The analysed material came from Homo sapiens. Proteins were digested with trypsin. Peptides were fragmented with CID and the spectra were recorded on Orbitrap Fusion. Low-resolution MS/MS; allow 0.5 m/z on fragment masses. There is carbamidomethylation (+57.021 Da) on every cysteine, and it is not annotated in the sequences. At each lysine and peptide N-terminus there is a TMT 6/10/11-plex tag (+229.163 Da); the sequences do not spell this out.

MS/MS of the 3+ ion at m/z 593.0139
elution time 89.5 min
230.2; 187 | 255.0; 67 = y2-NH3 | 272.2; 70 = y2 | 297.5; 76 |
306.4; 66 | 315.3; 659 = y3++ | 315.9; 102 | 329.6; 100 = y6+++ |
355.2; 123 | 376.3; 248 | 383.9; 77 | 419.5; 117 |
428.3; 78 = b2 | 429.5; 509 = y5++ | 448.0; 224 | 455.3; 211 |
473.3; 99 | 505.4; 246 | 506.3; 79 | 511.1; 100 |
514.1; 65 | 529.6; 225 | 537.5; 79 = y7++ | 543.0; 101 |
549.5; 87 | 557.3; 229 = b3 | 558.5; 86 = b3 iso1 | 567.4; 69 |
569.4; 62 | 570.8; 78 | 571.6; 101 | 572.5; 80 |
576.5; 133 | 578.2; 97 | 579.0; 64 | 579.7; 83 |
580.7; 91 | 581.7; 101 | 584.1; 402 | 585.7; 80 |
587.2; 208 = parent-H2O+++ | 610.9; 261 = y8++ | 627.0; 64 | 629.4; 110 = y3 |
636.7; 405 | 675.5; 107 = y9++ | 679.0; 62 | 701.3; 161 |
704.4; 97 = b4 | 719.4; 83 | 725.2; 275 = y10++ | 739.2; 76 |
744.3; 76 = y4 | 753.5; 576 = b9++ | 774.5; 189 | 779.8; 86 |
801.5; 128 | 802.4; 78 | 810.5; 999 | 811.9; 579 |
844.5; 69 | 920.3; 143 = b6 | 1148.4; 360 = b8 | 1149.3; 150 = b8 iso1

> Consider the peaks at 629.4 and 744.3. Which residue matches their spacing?
Difference 114.9, in line with aspartate (D) (residue mass 115.0).

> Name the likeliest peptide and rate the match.
VVEFSELDKPR
Estimated confidence: 99%

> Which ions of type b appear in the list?
b2, b3, b4, b6, b8 and b9.

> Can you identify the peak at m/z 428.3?
The signal at m/z 428.3 corresponds to b2, namely the first 2 residues (VV), charge 1+.

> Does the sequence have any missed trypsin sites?
No missed sites.